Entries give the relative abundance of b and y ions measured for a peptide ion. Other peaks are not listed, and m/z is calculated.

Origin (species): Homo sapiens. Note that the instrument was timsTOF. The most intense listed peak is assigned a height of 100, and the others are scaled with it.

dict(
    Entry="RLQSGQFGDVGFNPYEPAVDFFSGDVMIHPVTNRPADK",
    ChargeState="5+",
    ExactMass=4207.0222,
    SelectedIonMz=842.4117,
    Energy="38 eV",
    peaks=[(398.251,100,"b3"),(495.244,65,"b9²⁺"),(542.305,54,"b5"),(573.289,65,"b11²⁺"),(670.363,49,"b6"),(703.844,62,"b13²⁺"),(752.371,69,"b14²⁺"),(796.914,97,"y14²⁺"),(801.421,88,"y7"),(817.432,74,"b7"),(825.425,60,"y15²⁺"),(868.941,55,"y16²⁺"),(874.453,74,"b8"),(942.475,18,"y17²⁺"),(982.469,20,"b18²⁺"),(989.480,48,"b9"),(997.543,50,"y9"),(1073.523,27,"y19²⁺"),(1088.548,9,"b10"),(1123.057,44,"y20²⁺"),(1134.601,70,"y10"),(1145.570,31,"b11"),(1271.623,100,"y23²⁺"),(1406.681,53,"b13")]
)

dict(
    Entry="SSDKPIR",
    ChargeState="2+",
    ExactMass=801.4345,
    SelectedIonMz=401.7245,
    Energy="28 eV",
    peaks=[(288.203,57,"y2"),(385.256,100,"y3"),(513.351,81,"y4"),(515.246,31,"b5"),(628.330,54,"b6"),(628.378,79,"y5"),(715.410,63,"y6")]
)

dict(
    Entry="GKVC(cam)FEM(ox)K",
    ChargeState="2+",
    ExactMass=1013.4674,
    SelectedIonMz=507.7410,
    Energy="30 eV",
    peaks=[(186.124,100,"b2"),(285.192,6,"b3"),(294.148,61,"y2"),(423.191,62,"y3"),(445.223,43,"b4"),(570.259,52,"y4"),(592.291,33,"b5"),(721.334,58,"b6"),(730.290,93,"y5"),(829.358,84,"y6")]
)

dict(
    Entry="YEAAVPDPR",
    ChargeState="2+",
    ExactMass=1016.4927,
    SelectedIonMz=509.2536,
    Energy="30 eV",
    peaks=[(272.172,56,"y2"),(293.113,35,"b2"),(364.150,58,"b3"),(435.187,7,"b4"),(484.251,39,"y4"),(583.320,65,"y5"),(631.309,37,"b6"),(654.357,50,"y6"),(725.394,100,"y7"),(854.437,41,"y8")]
)

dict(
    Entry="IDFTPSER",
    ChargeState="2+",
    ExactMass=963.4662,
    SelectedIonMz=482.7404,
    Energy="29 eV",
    peaks=[(391.194,36,"y3"),(477.234,75,"b4"),(488.246,89,"y4"),(589.294,74,"y5"),(736.362,100,"y6"),(851.389,52,"y7")]
)

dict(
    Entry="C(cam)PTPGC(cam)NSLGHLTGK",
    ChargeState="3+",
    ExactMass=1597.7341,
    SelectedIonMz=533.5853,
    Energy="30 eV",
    peaks=[(305.182,68,"y3"),(418.266,37,"y4"),(513.213,72,"b5"),(543.772,63,"y10²⁺"),(572.282,81,"y11²⁺"),(612.346,50,"y6"),(620.809,54,"y12²⁺"),(671.333,100,"y13²⁺"),(725.430,41,"y7"),(787.286,33,"b7"),(812.462,41,"y8"),(874.318,17,"b8"),(1086.536,24,"y10")]
)